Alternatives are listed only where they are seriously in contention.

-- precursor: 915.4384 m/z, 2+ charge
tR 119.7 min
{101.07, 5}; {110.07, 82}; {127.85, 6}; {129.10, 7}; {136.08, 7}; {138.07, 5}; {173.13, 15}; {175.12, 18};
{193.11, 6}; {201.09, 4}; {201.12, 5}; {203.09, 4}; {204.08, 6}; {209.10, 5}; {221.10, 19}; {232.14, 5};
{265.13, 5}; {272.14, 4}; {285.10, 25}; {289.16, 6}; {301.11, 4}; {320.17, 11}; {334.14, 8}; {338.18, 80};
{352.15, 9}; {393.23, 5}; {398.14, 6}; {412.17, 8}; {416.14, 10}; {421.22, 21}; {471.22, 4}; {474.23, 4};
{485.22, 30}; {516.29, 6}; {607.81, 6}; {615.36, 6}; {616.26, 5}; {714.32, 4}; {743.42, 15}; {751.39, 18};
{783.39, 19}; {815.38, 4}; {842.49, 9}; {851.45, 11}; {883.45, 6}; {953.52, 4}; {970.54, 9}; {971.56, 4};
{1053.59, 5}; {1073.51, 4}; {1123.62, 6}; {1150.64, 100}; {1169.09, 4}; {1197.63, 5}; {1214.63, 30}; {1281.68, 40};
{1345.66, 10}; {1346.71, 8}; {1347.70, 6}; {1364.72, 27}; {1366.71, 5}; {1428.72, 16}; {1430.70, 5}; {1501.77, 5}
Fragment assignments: 175.12: y1 +R, 289.16: y2 +N, 516.29: y4 +QV, 615.36: y5 +V, 743.42: y6 +Q, 842.49: y7 +V, 970.54: y8 +Q, 1214.63: y10 +PM(+15.99), 1345.66: y11 +M, 815.38: y13^2+ +HM(+15.99), 201.12: b2 +TV, 338.18: b3 +H, 485.22: b4 +M(+15.99), 616.26: b5 +M, 272.14: y2-17, 953.52: y8-17, 1053.59: y9-64, 1150.64: y10-64, 1281.68: y11-64, 1428.72: y12-64, 783.39: y13-64^2+, 320.17: b3-18, 421.22: b4-64, 173.13: a2, 883.45: prec-64^2+, 285.10: internal HM(+15.99), 416.14: internal HM(+15.99)M, 101.07: imm(Q), 110.07: imm(H)
Peptide matches:
#1 TVHM(+15.99)MPM(+15.99)QVQVQVNR - probable
Modified residues: oxidation on M4 and oxidation on M7; Monoisotopic mass: 1828.8746 Da; Precursor error: -6.8 ppm; Explained intensity: 71%; Measured neutral mass: 1828.862 Da; Residues whose order the peaks leave open: T1-V2, P6-M7, Q12-V13

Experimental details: Fecal samples from existing datasets; LC-MS/MS data-dependent label-free acquisition on Orbitrap instruments, no subcellular or offline peptide fractionation; preparation per original studies. Sample details: organism: human gut metagenome; material: feces; clinical group: healthy. The proteins were cleaved with trypsin. MS/MS on orbitrap, fragmentation by HCD.